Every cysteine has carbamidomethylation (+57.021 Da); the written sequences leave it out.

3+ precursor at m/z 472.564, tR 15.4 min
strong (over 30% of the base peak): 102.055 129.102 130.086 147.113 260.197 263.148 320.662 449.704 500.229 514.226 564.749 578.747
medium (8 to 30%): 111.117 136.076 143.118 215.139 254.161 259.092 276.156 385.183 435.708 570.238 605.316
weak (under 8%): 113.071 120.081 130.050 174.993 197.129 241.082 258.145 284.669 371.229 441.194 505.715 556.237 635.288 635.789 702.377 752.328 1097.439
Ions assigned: y1-H2O at 129.102, b9 2+ at 578.747, y1-NH3 at 130.086, y1 at 147.113, b8 2+ at 514.226, b5 2+ at 320.662, b4 2+ at 263.148, E immonium at 102.055, b7 2+ at 449.704, y2 at 260.197, b6 2+ at 385.183, int. EE at 259.092, b9-NH3 2+ at 570.238, b2 at 254.161, b6-NH3 at 752.328, y3-H2O at 371.229, b8-NH3 2+ at 505.715, int. EE-H2O at 241.082, b10 2+ M+1 at 635.789, b7-NH3 2+ at 441.194, b10 2+ at 635.288
ID: RPRDDEEEELK (almost certain)
Chemical formula: C57H94N18O24 | Monoisotopic mass: 1414.6688 Da | Share of listed intensity explained: 73% | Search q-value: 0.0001 | Species: Mus musculus | Order not shown by the fragments: R1-P2, R3-D4

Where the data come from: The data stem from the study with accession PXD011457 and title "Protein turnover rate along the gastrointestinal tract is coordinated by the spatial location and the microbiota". Organism(s): Mus musculus. Sample conditions: fraction: SAX fraction pH 3. Enzyme: trypsin. Dissociation method: HCD.